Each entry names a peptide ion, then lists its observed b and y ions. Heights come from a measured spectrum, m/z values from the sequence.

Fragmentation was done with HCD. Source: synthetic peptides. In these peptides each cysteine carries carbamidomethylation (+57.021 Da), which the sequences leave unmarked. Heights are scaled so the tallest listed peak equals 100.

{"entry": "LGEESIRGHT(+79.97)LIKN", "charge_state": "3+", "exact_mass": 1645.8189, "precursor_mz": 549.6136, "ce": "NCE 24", "productMz": [133.0608,171.1128,261.1557,300.1554,374.2398,487.3239,490.2514,509.7633,566.3054,580.7584,609.8214,637.3005,674.3427,693.8425,738.8640,757.8900,767.3747,1273.5936], "y": [9,14,6,7,2,3,4,3,3,2,12,6,15,11,29,9,100,2], "label": ["y1","b2","y2","b3","y3","y4","b9^2+","y8^2+","y9^2+","b10^2+","y10^2+","b11^2+","y11^2+","b12^2+","y12^2+","b13^2+","y13^2+","b11"]}

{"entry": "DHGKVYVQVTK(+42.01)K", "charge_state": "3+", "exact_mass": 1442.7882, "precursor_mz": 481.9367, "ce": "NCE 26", "productMz": [147.1128,253.0931,317.2183,323.2001,350.6743,372.7343,400.2085,418.2660,438.2096,464.2378,513.7720,517.3344,537.2780,564.2958,567.8477,596.3585,645.3930,700.3413,744.4614,799.4097,907.5247,927.4683,1006.5931], "y": [16,68,19,5,19,4,28,65,8,19,4,100,32,3,3,80,81,21,22,14,17,5,11], "label": ["y1","b2","y2","y5^2+","b6^2+","y6^2+","b7^2+","y3","b4","b8^2+","b9^2+","y4","b5","b10^2+","y9^2+","y10^2+","y5","b6","y6","b7","y7","b8","y8"]}

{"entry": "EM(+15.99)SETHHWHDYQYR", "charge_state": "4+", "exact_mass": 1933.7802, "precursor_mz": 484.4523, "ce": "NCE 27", "productMz": [175.1190,277.0853,338.1823,402.1809,441.1987,447.8672,466.2408,481.5498,524.5640,534.2383,553.5747,602.5865,602.7678,629.3042,671.2972,721.8210,744.3311,881.3900], "y": [2,1,7,5,4,5,11,18,7,7,100,4,11,7,5,6,8,2], "label": ["y1","b2","y2","y8^3+","y6^2+","y9^3+","y3","y10^3+","y11^3+","y7^2+","y12^3+","y13^3+","y8^2+","y4","y9^2+","y10^2+","y5","y6"]}

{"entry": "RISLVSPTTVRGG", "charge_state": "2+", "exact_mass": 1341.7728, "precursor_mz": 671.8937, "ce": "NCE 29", "productMz": [133.0608,270.1924,289.1619,357.2245,388.2303,470.3085,569.3770,605.8669,634.3777,656.4090,687.3784,774.4105,854.5094,873.4789,955.5571,986.5629,1054.6255,1073.5950,1186.6790], "y": [6,4,5,6,5,5,18,100,12,29,12,20,12,11,14,7,12,15,22], "label": ["y2","b2","y3","b3","y4","b4","b5","b11^2+","b12^2+","b6","y7","y8","b8","y9","b9","y10","b10","y11","y12"]}